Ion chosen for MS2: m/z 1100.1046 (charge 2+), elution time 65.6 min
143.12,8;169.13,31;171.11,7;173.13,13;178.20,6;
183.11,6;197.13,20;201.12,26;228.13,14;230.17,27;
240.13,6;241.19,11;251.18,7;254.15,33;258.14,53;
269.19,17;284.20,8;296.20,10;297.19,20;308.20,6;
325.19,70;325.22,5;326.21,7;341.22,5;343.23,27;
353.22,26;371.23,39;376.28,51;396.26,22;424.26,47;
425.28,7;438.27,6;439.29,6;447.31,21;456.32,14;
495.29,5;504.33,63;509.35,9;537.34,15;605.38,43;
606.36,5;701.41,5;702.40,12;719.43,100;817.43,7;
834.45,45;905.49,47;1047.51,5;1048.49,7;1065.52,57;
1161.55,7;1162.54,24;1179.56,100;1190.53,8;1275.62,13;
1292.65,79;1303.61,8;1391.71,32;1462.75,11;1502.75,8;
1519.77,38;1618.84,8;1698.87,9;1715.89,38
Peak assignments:
| m/z | ion |
|---|---|
| 143.12 | int. LG-CO |
| 169.13 | int. PV-CO |
| 171.11 | int. LG |
| 173.13 | a2+ |
| 183.11 | b2-H2O+ |
| 197.13 | int. PV |
| 201.12 | b2+ |
| 228.13 | int. IN |
| 230.17 | whole tag |
| 240.13 | int. SLG-H2O |
| 254.15 | int. PVG |
| 258.14 | int. SLG |
| 284.20 | int. LGL |
| 296.20 | b3-H2O+ |
| 325.19 | int. PVGA |
| 341.22 | int. GAVI |
| 343.23 | a4+ |
| 353.22 | b4-H2O+ |
| 371.23 | b4+ |
| 376.28 | y1+ |
| 424.26 | int. PVGAV |
| 447.31 | y2+ |
| 504.33 | y3+ |
| 537.34 | int. PVGAVI |
| 605.38 | y4+ |
| 701.41 | y5-H2O+ |
| 702.40 | y5-NH3+ |
| 719.43 | y5+ |
| 817.43 | y6-NH3+ |
| 834.45 | y6+ |
| 905.49 | y7+ |
| 1047.51 | y8-H2O+ |
| 1048.49 | y8-NH3+ |
| 1065.52 | y8+ |
| 1161.55 | y9-H2O+ |
| 1162.54 | y9-NH3+ |
| 1179.56 | y9+ |
| 1275.62 | y10-NH3+ |
| 1292.65 | y10+ |
| 1391.71 | y11+ |
| 1462.75 | y12+ |
| 1502.75 | y13-NH3+ |
| 1519.77 | y13+ |
| 1618.84 | y14+ |
| 1698.87 | y15-NH3+ |
| 1715.89 | y15+ |
Assignment: ISLGLPVGAVINC[Carbamidomethyl]ADNTGAK[TMT6plex] (confidence 0.99)
Elemental formula: C92[13C]4H164N25[15N]O30S
Mass error: +0.7 ppm
Organism: Mus musculus
Measured neutral mass: 2198.195 Da
Order taken from the database: I1-S2, L3-G4

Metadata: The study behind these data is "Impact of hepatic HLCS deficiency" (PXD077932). Origin (species): Mus musculus. Conditions of this sample: run type: fraction series; material: liver; genotype: Hlcs floxed; time: 24 h fasted; tmt mix: eGFP-injected control and iCre-injected Hlcs liver knockout; fraction: 6. The digestion used trypsin. MS2 spectra: HCD, acquired on Orbitrap Fusion Lumos.